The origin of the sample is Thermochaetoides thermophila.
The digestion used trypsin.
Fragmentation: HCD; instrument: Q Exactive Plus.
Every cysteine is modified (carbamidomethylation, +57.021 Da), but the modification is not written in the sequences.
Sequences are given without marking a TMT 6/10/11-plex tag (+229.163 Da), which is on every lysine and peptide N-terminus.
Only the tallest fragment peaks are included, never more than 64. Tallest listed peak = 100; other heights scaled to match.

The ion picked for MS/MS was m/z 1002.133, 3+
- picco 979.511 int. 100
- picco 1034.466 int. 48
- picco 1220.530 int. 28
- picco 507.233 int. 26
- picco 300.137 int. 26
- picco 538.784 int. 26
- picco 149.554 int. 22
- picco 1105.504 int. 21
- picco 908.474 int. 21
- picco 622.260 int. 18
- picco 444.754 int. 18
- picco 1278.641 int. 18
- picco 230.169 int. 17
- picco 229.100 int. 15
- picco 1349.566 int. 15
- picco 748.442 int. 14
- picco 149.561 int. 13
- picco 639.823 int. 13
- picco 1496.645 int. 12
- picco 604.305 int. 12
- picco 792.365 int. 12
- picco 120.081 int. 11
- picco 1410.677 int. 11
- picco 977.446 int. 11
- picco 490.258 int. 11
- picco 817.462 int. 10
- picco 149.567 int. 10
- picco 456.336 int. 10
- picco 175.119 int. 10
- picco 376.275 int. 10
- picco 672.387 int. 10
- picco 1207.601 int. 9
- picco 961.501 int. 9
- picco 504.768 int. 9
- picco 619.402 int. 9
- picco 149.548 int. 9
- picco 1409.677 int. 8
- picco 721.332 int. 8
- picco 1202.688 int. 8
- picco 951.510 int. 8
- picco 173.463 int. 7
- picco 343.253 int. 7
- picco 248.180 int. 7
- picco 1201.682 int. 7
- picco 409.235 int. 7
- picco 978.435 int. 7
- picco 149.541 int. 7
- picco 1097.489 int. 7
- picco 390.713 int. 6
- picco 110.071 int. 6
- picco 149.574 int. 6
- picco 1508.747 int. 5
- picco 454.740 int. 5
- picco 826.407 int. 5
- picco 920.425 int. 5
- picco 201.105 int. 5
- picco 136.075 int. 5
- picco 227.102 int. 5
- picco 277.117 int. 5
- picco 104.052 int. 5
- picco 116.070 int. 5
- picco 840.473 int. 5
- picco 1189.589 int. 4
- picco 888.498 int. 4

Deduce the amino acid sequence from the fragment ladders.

The precursor m/z of 1002.133 at charge 3+ translates to a neutral mass of 3003.377 Da.

y-ion series, C-terminus onward, starting at 19.018 (water plus a proton):
y1 175.119: +156.101 = R
y? 507.233: +332.114 = a stretch that the mass alone does not identify
y? 622.260: +115.027 = D
y? 721.332: +99.072 = V
y? 792.365: +71.033 = A
y? 920.425: +128.060 = Q
y? 977.446: +57.021 = G
y? 1034.466: +57.020 = G
y? 1105.504: +71.038 = A
y? 1220.530: +115.026 = a gap consistent with D
y? 1349.566: +129.036 = E
y? 1496.645: +147.079 = F
Gap between the last y ion and the whole peptide (MH+): 1507.74 = a stretch that the mass alone does not identify

Starting from a proton (1.007), the b series reads from the N-terminus:
b1 343.253: +342.246 = L/I with the terminal +229.16
b2 456.336: +113.083 = L/I
b3 619.402: +163.066 = Y
b4 748.442: +129.040 = E
b5 908.474: +160.032 = C(+57.02)
b6 979.511: +71.037 = A
b8 1207.601: +228.090 = a gap consistent with M + P, or N + N
b9 1278.641: +71.040 = A
b10 1409.677: +131.036 = M
b11 1508.747: +99.070 = V

Partial sequence: LLYECA[228.090 Da]AMVFE[115.026 Da]AGGQAVD[332.114 Da]R. Each L may be isoleucine.

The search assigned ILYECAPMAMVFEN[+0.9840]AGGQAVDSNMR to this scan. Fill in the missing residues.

Gap 228.090 -> PM (228.093)
Gap 115.026 -> N[+0.9840] (115.027)
Gap 332.114 -> SNM (332.115)
The whole peptide comes to 3003.380 Da, against 3003.377 measured.

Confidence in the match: 0.99
Ions assigned: 175.119 [y1] | 507.233 [y4] | 622.260 [y5] | 721.332 [y6] | 792.365 [y7] | 920.425 [y8] | 977.446 [y9] | 1034.466 [y10] | 1105.504 [y11] | 1220.530 [y12] | 1349.566 [y13] | 1496.645 [y14] | 343.253 [b1] | 456.336 [b2] | 619.402 [b3] | 748.442 [b4] | 908.474 [b5] | 979.511 [b6] | 1207.601 [b8] | 1278.641 [b9] | 1409.677 [b10] | 1508.747 [b11] | 961.501 [b6-18] | 1189.589 [b8-18] | 951.510 [a6] | 201.105 [internal PM-28] | 229.100 [internal PM] | 277.117 [internal FE] | 300.137 [internal APM] | 104.052 [Imm-M] | 120.081 [Imm-F] | 136.075 [Imm-Y] | 230.169 [whole tag] | 1410.677 [b10 13C]